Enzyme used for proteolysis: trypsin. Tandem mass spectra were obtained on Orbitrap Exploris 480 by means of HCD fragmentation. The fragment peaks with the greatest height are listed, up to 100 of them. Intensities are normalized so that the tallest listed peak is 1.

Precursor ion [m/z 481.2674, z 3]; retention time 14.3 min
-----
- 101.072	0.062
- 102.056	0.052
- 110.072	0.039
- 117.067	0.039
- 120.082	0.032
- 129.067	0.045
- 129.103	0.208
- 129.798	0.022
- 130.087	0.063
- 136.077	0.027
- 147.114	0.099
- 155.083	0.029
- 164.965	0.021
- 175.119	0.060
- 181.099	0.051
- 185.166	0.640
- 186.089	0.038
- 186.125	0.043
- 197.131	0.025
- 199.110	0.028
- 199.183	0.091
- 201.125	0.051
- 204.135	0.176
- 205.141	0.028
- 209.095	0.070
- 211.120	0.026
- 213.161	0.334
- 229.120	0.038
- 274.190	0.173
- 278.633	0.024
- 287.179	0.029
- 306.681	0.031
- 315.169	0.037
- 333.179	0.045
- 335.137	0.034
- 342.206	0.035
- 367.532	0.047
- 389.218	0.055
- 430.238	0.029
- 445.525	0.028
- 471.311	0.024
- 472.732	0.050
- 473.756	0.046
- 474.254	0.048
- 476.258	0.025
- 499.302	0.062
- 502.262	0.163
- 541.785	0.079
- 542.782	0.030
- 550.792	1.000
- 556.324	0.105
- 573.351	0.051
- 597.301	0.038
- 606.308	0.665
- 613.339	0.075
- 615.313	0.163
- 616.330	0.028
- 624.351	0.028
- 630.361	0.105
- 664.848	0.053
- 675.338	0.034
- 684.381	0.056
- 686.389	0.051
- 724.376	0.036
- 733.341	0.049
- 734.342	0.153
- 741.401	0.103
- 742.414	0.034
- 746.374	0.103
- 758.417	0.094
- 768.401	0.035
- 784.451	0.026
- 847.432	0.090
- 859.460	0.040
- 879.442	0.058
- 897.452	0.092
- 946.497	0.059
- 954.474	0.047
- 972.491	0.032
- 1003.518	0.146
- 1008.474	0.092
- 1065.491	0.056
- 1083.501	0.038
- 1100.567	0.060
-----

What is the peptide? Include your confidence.
LVEPGSLARGEEGK (0.90)

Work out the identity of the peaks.
102.056 (imm(E)) | 129.103 (y1-H2O) | 130.087 (y1-NH3) | 147.114 (y1) | 155.083 (int PG) | 185.166 (a2) | 186.125 (y2-H2O) | 201.125 (int SL) | 204.135 (y2) | 213.161 (b2) | 229.120 (int VE) | 315.169 (y3-H2O) | 333.179 (y3) | 342.206 (b3) | 367.532 (y11 3+) | 430.238 (y8 2+) | 473.756 (y9 2+) | 474.254 (y9 2+ M+1) | 502.262 (y10 2+) | 541.785 (y11-H2O 2+) | 550.792 (y11 2+) | 606.308 (y12-H2O 2+) | 615.313 (y12 2+) | 664.848 (y13 2+) | 675.338 (y6) | 746.374 (y7) | 859.460 (y8) | 946.497 (y9) | 1003.518 (y10) | 1100.567 (y11)